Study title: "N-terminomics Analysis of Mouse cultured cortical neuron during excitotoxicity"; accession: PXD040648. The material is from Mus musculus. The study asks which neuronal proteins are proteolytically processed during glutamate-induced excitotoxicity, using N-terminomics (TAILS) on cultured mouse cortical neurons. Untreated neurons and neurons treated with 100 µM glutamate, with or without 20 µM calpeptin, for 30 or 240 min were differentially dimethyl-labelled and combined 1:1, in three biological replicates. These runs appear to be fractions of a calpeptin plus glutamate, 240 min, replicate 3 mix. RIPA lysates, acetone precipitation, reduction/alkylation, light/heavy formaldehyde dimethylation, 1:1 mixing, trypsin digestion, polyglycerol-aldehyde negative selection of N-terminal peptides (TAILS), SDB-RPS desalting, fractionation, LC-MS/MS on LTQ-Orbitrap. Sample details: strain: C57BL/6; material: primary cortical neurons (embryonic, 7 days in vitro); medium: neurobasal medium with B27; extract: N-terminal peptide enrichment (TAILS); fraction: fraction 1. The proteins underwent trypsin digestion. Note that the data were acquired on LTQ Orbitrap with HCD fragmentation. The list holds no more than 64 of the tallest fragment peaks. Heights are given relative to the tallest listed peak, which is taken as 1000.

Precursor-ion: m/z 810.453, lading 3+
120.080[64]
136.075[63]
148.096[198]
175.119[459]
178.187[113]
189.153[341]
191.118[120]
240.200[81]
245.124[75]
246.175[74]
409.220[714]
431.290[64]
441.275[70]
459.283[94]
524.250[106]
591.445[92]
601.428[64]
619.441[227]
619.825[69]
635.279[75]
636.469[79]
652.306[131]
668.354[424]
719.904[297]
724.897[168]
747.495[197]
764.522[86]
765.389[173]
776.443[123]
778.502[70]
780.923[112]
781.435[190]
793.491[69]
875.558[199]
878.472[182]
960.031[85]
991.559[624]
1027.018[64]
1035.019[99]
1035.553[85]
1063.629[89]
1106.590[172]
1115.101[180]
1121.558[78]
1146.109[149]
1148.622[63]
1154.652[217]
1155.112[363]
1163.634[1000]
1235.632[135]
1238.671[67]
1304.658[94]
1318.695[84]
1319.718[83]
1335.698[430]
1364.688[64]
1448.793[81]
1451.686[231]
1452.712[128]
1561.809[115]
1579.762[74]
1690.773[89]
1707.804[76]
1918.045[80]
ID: [Dimethyl:2H(4)]-APK[Dimethyl:2H(4)]GGSK[Dimethyl:2H(4)]QQSEEDLLLQDFSR
How sure: 90%
Elemental formula: C105H161[2H]12N29O36
Intensity explained: 54%
Cleavages seen: 16 of 20
Protein's organism: Mus musculus
Precursor neutral mass: 2428.337 Da
Residues whose order the peaks leave open: G4-K7, F19-S20
Fragment annotation:
ion	m/z
immonium F	120.080
y1	175.119
y2-NH3	245.124
y3	409.220
PK[Dimethyl:2H(4)]GGS internal	459.283
y4	524.250
PK[Dimethyl:2H(4)]GGSK[Dimethyl:2H(4)] internal	619.441
y5-NH3	635.279
y5	652.306
b13++	719.904
y6	765.389
b14++	776.443
y7	878.472
y8	991.559
y18++	1035.019
y9	1106.590
y19++	1115.101
y20-NH3++	1155.112
y20++	1163.634
y10	1235.632
y11	1364.688
y12	1451.686
y13	1579.762
y14-NH3	1690.773
y14	1707.804